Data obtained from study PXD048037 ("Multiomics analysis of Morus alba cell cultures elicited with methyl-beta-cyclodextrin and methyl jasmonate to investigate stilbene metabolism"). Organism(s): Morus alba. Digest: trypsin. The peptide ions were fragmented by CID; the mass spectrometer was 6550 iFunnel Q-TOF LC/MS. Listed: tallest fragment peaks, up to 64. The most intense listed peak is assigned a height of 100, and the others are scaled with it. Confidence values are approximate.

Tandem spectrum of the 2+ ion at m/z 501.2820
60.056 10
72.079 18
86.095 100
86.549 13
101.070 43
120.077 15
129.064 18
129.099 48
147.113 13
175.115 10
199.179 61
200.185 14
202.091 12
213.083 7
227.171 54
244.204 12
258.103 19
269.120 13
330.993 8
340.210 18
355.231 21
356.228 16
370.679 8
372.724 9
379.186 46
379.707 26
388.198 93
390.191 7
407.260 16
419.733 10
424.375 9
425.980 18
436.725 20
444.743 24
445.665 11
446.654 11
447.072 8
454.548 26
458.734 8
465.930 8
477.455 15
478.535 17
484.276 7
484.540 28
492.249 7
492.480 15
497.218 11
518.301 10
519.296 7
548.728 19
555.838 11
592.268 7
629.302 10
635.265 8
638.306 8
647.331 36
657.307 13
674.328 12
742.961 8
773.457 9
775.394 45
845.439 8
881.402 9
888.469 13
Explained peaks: 175.12 (y1) | 518.30 (y4) | 647.33 (y5) | 775.39 (y6) | 388.20 (y6²⁺) | 888.47 (y7) | 444.74 (y7²⁺) | 227.17 (b2) | 355.23 (b3) | 484.28 (b4) | 379.19 (y6-H2O²⁺) | 199.18 (a2) | 86.10 (imm(L/I)) | 101.07 (imm(Q))
ID: LLQETIER, 85%
Elemental formula: C43H76N12O15
Calculated mass: 1000.5553 Da
Intensity explained: 46%
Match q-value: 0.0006
Protein: Golgin candidate 5 (L484_026219, W9RUW8)
Residues: 578-585
Measured neutral mass: 1000.549 Da